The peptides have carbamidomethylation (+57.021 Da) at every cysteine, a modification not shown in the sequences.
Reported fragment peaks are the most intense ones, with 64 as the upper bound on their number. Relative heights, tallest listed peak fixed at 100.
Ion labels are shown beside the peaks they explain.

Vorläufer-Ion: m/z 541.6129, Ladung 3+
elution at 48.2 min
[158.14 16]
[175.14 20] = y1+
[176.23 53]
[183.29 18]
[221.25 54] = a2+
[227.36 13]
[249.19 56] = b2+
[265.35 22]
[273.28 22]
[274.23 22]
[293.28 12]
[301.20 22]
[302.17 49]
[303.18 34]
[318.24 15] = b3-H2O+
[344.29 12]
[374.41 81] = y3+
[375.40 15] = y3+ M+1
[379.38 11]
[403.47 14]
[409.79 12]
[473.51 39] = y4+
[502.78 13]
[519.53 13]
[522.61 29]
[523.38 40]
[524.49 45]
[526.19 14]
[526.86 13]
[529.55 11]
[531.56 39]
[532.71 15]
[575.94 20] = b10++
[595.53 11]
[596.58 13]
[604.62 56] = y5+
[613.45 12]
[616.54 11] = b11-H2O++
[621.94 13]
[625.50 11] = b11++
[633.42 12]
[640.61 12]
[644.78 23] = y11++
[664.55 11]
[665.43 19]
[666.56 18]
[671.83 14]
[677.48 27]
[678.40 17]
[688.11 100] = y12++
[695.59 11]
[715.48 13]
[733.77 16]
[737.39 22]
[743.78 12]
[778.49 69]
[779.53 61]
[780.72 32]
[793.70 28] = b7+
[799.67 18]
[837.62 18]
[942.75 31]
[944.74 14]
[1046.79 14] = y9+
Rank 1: FTSIKDTPEMVQAR, 99%
PTMs: none
Formula: C70H115N19O23S
Bond coverage: 8 of 13
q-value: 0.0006
Neutral mass: 1621.817 Da

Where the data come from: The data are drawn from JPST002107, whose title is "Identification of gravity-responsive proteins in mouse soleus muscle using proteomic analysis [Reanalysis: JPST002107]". Organism of origin: Mus musculus. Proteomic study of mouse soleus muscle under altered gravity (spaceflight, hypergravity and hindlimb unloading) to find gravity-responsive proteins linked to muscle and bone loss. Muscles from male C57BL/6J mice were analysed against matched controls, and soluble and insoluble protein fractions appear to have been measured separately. Protein cleavage by trypsin. The instrument was LTQ Orbitrap Elite, and the fragmentation method was CID. Fragment m/z values are accurate only to about 0.5.